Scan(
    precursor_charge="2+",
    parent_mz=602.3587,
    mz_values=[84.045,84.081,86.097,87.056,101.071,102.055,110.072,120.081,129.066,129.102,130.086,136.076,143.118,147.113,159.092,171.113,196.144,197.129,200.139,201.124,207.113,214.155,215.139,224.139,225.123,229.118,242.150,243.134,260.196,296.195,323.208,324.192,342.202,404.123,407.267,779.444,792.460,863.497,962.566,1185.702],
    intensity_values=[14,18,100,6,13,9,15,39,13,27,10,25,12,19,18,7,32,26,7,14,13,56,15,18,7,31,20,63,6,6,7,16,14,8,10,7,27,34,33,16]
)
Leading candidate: QIVAGTNLFIK - 0.99
Calculated mass: 1202.7023 Da | Mass error: +0.4 ppm | Bonds covered: 6 of 10 | Protein match: Cystatin-B (Cstb, Q62426) | Order not fixed by the main ion series: Q1-I2, G5-L8
Annotation: imm Q-17 84.045; imm K-17 84.081; imm L/I 86.097; imm N 87.056; a1 101.071; imm F 120.081; int(AG) 129.066; y1-18 129.102; y1-17 130.086; int(VA-28) 143.118; y1 147.113; int(VA) 171.113; a2 214.155; b2-18 224.139; b2-17 225.123; b2 242.150; y2 260.196; b3-18 323.208; b3-17 324.192; y3 407.267; b8-18 779.444; y7 792.460; y8 863.497; y9 962.566

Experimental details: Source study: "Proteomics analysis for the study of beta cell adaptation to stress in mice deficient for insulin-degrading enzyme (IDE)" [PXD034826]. The sample comes from Mus musculus. The proteins underwent trypsin digestion. Spectra from timsTOF. Note that fragments of known charge are reported as if singly charged.